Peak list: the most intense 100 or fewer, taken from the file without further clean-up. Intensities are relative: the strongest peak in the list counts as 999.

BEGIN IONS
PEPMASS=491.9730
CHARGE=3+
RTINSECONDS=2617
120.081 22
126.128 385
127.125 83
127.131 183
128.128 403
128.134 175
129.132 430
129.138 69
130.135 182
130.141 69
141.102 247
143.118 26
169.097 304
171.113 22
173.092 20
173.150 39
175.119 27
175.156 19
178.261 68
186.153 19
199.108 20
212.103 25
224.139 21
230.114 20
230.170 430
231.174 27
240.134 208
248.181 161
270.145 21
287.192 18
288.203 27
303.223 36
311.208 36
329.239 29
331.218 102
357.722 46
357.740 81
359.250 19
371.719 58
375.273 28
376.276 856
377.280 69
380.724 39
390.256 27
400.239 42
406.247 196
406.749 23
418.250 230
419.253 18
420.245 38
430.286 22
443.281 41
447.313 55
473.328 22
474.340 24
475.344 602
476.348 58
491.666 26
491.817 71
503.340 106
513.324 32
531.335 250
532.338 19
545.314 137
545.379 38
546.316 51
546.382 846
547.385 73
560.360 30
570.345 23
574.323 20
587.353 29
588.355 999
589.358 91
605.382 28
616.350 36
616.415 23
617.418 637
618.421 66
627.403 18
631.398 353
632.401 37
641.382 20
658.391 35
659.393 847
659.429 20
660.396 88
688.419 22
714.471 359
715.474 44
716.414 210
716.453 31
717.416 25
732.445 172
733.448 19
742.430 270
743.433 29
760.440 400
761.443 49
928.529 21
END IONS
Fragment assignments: y1 +K(+229.16) at 376.276 | y2 +V at 475.344 | y3 +A at 546.382 | y4 +A at 617.418 | y5 +P at 714.471 | y5 2+ at 357.740 | b1 +(+229.16)-T at 331.218 | b2 +S at 418.250 | b3 +L at 531.335 | b4 +G at 588.355 | b5 +A at 659.393 | b6 +T at 760.440 | b8 +PA at 928.529 | y1-NH3 at 359.250 | b2-H2O at 400.239 | b3-H2O at 513.324 | b4-H2O at 570.345 | b5-H2O at 641.382 | b6-H2O at 742.430 | a1 at 303.223 | a2 at 390.256 | a3 at 503.340 | a4 at 560.360 | a5 at 631.398 | a6 at 732.445 | int(PA-CO) at 141.102 | int(LG-CO) at 143.118 | int(PA) at 169.097 | int(LG) at 171.113 | int(AT) at 173.092 | int(TP) at 199.108 | int(GAT-H2O) at 212.103 | int(GAT) at 230.114 | int(PAA) at 240.134 | int(ATP) at 270.145 | intact tag at 230.170 | reporter at 126.128 | reporter at 127.125 | reporter at 127.131 | reporter at 128.128 | reporter at 128.134 | reporter at 129.132 | reporter at 129.138 | reporter at 130.135 | reporter at 130.141 | intact tag isotope at 231.174 | y1 isotope at 377.280 | b2 isotope at 419.253 | y2 isotope at 476.348 | b3 isotope at 532.338 | y3 isotope at 547.385 | b4 isotope at 589.358 | y4 isotope at 618.421 | a5 isotope at 632.401 | b5 isotope at 660.396 | y5 isotope at 715.474 | a6 isotope at 733.448 | b6-H2O isotope at 743.433 | b6 isotope at 761.443
Candidates: {"(+229.16)-TSLGATPAAVK(+229.16)": "99%"}
Mods: a TMT 6/10/11-plex tag on the N-terminus and a TMT 6/10/11-plex tag on K11
Molecular formula: C60[13C]8H118N14[15N]2O19
Error: +0.2 ppm
Cleavages seen: 10 of 10
Observed mass: 1472.897 Da
Residues the ladder does not order: none

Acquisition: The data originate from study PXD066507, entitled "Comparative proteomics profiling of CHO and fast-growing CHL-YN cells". Sample species: Cricetulus griseus. The sample: tmt channels: CHO-K1-IgG cells, CHL-YN-IgG cells, lung tissue (triplicates); fraction: 12. Proteins were cut into peptides with trypsin. Fragmentation: HCD; instrument: Orbitrap Fusion Lumos.